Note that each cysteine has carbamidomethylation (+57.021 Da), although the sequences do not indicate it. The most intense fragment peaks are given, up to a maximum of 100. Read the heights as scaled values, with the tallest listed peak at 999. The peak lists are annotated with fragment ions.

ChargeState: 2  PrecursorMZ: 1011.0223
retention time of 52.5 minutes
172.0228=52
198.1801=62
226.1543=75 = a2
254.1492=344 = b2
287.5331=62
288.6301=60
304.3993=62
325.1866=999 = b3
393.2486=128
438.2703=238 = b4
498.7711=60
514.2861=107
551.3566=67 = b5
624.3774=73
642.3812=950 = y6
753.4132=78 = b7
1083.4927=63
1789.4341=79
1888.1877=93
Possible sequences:
1) (+26)-INAILSDLPDDADPPSLTK (weak)

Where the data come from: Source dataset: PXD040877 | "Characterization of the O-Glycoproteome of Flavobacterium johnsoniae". Taxonomy: Flavobacterium johnsoniae UW101. Conditions of this sample: strain: UW101; extract: SDS-PAGE gel bands, trypsin digest. The digesting enzyme was trypsin. The instrument in this experiment was Orbitrap Fusion Lumos.